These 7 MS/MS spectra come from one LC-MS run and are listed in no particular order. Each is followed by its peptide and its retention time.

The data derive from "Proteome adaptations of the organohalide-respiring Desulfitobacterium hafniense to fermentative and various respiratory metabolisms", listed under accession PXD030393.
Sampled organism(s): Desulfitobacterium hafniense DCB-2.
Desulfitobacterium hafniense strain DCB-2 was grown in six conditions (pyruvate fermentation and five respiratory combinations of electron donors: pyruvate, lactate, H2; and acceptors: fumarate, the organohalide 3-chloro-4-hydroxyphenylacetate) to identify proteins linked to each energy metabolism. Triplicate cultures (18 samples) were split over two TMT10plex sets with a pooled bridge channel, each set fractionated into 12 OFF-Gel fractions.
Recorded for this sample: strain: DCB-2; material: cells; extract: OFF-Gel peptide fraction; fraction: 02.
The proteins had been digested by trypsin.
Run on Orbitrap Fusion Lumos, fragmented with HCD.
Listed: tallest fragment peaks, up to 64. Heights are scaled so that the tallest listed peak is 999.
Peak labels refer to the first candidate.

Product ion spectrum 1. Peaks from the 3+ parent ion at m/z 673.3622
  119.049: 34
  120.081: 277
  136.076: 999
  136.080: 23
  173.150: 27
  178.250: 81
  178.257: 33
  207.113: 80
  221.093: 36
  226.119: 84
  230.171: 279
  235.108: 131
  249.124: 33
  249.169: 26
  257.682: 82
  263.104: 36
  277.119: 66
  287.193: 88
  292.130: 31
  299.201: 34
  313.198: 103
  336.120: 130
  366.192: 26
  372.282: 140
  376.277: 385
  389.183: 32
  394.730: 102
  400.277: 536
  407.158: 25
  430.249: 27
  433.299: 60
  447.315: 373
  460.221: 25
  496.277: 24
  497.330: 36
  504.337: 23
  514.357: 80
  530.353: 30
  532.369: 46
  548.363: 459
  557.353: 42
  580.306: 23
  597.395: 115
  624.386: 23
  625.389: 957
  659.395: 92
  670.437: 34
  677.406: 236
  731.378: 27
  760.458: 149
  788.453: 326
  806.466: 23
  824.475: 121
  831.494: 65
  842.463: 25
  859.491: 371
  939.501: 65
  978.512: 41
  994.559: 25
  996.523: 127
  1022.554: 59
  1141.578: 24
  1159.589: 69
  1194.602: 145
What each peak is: [(376.277, "y1+"), (447.315, "y2+"), (548.363, "y3+"), (677.406, "y4+"), (824.475, "y5+"), (939.501, "y6+"), (996.523, "y7+"), (1159.589, "y8+"), (287.193, "b1+"), (400.277, "b2+"), (497.330, "b3+"), (625.389, "b4+"), (788.453, "b5+"), (859.491, "b6+"), (1022.554, "b7+"), (1194.602, "b9+"), (530.353, "y3-H2O+"), (659.395, "y4-H2O+"), (806.466, "y5-H2O+"), (978.512, "y7-H2O+"), (1141.578, "y8-H2O+"), (842.463, "b6-NH3+"), (372.282, "a2+"), (597.395, "a4+"), (760.458, "a5+"), (831.494, "a6+"), (994.559, "a7+"), (207.113, "int(YA-CO)"), (221.093, "int(YG)"), (226.119, "int(PQ)"), (235.108, "int(YA)"), (249.124, "int(FE-CO)"), (263.104, "int(DF)"), (277.119, "int(FE)"), (292.130, "int(QY)"), (336.120, "int(YGD)"), (389.183, "int(PQY)"), (407.158, "int(AYGD)"), (460.221, "int(PQYA)"), (120.081, "immonium F"), (136.076, "immonium Y"), (230.171, "intact tag")]
Peptide matches:
1) (+229.16)-GLPQYAYGDFETAK(+229.16) 99%
RT: 92.4 min

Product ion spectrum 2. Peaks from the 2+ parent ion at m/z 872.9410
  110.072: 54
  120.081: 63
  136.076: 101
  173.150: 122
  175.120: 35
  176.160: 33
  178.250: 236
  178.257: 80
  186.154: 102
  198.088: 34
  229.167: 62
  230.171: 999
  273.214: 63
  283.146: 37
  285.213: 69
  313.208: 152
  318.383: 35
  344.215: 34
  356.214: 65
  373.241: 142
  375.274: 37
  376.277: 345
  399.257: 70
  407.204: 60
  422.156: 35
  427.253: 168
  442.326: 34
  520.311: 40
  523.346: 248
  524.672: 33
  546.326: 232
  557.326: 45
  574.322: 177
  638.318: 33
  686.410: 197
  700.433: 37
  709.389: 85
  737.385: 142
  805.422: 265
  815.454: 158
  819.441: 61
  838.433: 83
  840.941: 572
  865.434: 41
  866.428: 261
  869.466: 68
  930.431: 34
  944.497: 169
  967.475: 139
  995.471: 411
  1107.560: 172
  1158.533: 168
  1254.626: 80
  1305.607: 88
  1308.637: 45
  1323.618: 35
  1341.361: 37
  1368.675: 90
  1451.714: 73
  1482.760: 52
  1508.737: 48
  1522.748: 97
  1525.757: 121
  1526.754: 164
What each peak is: [(376.277, "y1+"), (523.346, "y2+"), (686.410, "y3+"), (815.454, "y4+"), (944.497, "y5+"), (1107.560, "y6+"), (1254.626, "y7+"), (1368.675, "y8+"), (638.318, "b3+"), (930.431, "b5+"), (427.253, "b2-CH4SO+"), (574.322, "b3-CH4SO+"), (737.385, "b4-CH4SO+"), (866.428, "b5-CH4SO+"), (995.471, "b6-CH4SO+"), (1158.533, "b7-CH4SO+"), (1305.607, "b8-CH4SO+"), (840.941, "precursor-CH4SO++"), (422.156, "int(YEE)"), (120.081, "immonium F"), (136.076, "immonium Y"), (230.171, "intact tag")]
Peptide matches:
1) (+229.16)-M(+15.99)NFYEEYFK(+229.16) 99%
RT: 94.9 min

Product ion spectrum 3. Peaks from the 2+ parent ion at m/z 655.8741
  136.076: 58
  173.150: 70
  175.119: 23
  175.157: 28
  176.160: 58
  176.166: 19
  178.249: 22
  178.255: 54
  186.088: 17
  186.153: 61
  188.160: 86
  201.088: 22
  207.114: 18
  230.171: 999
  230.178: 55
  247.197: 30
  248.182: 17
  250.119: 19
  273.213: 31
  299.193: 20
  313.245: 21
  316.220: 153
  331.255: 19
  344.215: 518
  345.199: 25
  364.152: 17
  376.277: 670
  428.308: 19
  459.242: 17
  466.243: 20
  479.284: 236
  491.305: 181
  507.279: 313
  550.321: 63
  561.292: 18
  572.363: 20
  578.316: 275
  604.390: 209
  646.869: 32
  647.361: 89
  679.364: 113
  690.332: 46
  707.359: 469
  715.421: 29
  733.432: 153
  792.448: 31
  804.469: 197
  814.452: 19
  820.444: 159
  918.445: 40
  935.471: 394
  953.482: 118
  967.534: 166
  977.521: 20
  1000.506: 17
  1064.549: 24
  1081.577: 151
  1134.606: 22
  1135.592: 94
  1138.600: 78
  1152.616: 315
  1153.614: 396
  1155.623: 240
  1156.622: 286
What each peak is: [(376.277, "y1+"), (491.305, "y2+"), (604.390, "y3+"), (733.432, "y4+"), (804.469, "y5+"), (967.534, "y6+"), (344.215, "b1+"), (507.279, "b2+"), (578.316, "b3+"), (707.359, "b4+"), (820.444, "b5+"), (935.471, "b6+"), (715.421, "y4-H2O+"), (561.292, "b3-NH3+"), (690.332, "b4-NH3+"), (918.445, "b6-NH3+"), (316.220, "a1+"), (479.284, "a2+"), (550.321, "a3+"), (679.364, "a4+"), (792.448, "a5+"), (646.869, "precursor-H2O++"), (647.361, "precursor-NH3++"), (201.088, "int(AE)"), (364.152, "int(YAE)"), (136.076, "immonium Y"), (230.171, "intact tag")]
Peptide matches:
1) (+229.16)-NYAELDK(+229.16) 99%
RT: 69.5 min

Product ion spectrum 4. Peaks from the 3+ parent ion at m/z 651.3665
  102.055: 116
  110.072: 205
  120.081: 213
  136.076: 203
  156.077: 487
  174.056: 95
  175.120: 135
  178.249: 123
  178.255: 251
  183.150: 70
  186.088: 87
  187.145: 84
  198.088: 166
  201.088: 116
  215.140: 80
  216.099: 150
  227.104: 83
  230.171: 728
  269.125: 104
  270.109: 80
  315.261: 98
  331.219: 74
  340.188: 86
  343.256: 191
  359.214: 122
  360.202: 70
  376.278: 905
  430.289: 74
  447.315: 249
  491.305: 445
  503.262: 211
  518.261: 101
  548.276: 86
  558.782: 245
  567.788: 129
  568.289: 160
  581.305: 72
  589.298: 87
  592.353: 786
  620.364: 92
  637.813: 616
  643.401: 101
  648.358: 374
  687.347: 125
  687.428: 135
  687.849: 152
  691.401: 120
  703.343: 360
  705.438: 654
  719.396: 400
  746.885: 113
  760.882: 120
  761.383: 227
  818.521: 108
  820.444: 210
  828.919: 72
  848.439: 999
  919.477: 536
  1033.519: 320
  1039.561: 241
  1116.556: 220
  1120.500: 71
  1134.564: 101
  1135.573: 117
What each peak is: [(376.278, "y1+"), (491.305, "y2+"), (592.353, "y3+"), (705.438, "y4+"), (818.521, "y5+"), (343.256, "b1+"), (430.289, "b2+"), (648.358, "b3+"), (719.396, "b4+"), (848.439, "b5+"), (919.477, "b6+"), (1033.519, "b7+"), (1134.564, "b8+"), (687.428, "y4-H2O+"), (1116.556, "b8-H2O+"), (315.261, "a1+"), (620.364, "a3+"), (691.401, "a4+"), (820.444, "a5+"), (186.088, "int(AN)"), (187.145, "int(TL-CO)"), (198.088, "int(NT-H2O)"), (201.088, "int(AE)"), (215.140, "int(TL)"), (216.099, "int(NT)"), (102.055, "immonium E"), (230.171, "intact tag"), (1135.573, "b8+ isotope")]
Peptide matches:
1) (+229.16)-ISW(+31.99)AEANTLLTDK(+229.16) 90%
RT: 101.7 min

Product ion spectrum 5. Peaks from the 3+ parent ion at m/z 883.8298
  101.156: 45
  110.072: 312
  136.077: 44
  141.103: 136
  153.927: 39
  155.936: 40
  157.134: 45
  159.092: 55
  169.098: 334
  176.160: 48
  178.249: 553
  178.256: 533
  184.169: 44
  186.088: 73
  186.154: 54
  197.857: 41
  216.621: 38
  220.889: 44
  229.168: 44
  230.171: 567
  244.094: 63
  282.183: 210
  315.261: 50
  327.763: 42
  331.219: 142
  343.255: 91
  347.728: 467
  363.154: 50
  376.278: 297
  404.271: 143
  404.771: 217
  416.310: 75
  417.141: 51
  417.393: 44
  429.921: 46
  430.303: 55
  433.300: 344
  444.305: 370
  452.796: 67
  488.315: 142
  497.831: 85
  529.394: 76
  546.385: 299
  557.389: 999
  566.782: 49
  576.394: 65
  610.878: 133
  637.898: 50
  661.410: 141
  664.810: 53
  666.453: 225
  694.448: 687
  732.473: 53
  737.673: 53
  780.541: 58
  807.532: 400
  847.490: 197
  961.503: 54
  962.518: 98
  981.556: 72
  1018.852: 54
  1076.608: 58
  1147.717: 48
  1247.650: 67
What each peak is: [(376.278, "y1+"), (433.300, "y2+"), (546.385, "y3+"), (661.410, "y4+"), (847.490, "y5+"), (962.518, "y6+"), (1247.650, "y9+"), (331.219, "b1+"), (444.305, "b2+"), (557.389, "b3+"), (694.448, "b4+"), (347.728, "b4++"), (807.532, "b5+"), (404.271, "b5++"), (452.796, "b6++"), (488.315, "b7++"), (416.310, "a2+"), (529.394, "a3+"), (666.453, "a4+"), (141.103, "int(PA-CO)"), (169.098, "int(PA)"), (186.088, "int(AN)"), (244.094, "int(NE)"), (282.183, "int(LPA)"), (417.141, "int(DWD)"), (110.072, "immonium H"), (159.092, "immonium W"), (230.171, "intact tag")]
Peptide matches:
1) (+229.16)-TILHLPAIANEGDIDWDLGK(+229.16) 99%
RT: 113.5 min

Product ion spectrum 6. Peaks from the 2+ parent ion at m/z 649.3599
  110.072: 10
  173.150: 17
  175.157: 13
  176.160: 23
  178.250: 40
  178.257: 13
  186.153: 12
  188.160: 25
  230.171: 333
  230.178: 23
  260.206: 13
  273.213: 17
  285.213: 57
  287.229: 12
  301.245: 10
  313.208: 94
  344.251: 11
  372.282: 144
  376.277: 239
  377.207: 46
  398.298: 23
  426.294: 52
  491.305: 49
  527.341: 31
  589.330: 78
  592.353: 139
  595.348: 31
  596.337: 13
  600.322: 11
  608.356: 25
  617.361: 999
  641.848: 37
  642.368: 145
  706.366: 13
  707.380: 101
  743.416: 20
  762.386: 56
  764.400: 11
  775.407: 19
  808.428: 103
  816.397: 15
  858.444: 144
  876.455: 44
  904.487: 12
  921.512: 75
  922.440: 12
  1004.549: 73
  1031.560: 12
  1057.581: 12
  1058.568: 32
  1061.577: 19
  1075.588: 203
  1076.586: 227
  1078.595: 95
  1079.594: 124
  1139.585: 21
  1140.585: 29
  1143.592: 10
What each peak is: [(376.277, "y1+"), (491.305, "y2+"), (592.353, "y3+"), (707.380, "y4+"), (808.428, "y5+"), (921.512, "y6+"), (377.207, "b1+"), (706.366, "b4+"), (922.440, "b6+"), (904.487, "y6-NH3+"), (426.294, "b2-CH4SO+"), (527.341, "b3-CH4SO+"), (642.368, "b4-CH4SO+"), (743.416, "b5-CH4SO+"), (858.444, "b6-CH4SO+"), (617.361, "precursor-CH4SO++"), (230.171, "intact tag")]
Peptide matches:
1) (+229.16)-M(+15.99)ITDTDK(+229.16) 99%
RT: 59.8 min

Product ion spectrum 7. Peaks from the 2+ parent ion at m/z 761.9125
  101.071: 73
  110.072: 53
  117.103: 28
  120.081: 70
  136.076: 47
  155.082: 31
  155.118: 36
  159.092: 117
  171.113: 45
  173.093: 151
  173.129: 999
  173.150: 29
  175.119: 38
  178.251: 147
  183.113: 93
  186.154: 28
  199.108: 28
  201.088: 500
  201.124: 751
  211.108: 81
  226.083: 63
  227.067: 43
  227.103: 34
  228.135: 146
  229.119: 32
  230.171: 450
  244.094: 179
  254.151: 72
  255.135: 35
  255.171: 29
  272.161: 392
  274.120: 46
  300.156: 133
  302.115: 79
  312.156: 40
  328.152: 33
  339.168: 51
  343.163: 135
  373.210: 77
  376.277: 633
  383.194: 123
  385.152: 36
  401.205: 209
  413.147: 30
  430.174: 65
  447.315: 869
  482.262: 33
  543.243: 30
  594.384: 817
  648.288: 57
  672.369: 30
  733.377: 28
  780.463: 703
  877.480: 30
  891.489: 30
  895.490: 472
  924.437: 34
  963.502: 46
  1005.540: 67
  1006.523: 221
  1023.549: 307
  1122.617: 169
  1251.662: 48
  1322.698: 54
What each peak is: [(376.277, "y1+"), (447.315, "y2+"), (594.384, "y3+"), (780.463, "y4+"), (895.490, "y5+"), (1023.549, "y6+"), (1122.617, "y7+"), (1251.662, "y8+"), (1322.698, "y9+"), (201.124, "b2+"), (272.161, "b3+"), (401.205, "b4+"), (877.480, "y5-H2O+"), (1005.540, "y6-H2O+"), (1006.523, "y6-NH3+"), (183.113, "b2-H2O+"), (254.151, "b3-H2O+"), (383.194, "b4-H2O+"), (482.262, "b5-H2O+"), (173.129, "a2+"), (373.210, "a4+"), (171.113, "int(VA)"), (173.093, "int(AE-CO)"), (201.088, "int(AE)"), (211.108, "int(EV-H2O)"), (228.135, "int(VQ)"), (229.119, "int(EV)"), (244.094, "int(QD)"), (274.120, "int(DW-CO)"), (300.156, "int(VAE)"), (302.115, "int(DW)"), (343.163, "int(VQD)"), (430.174, "int(QDW)"), (101.071, "immonium Q"), (120.081, "immonium F"), (159.092, "immonium W"), (230.171, "intact tag")]
Peptide matches:
1) TVAEVQDWFAK(+229.16) 99%
RT: 95.4 min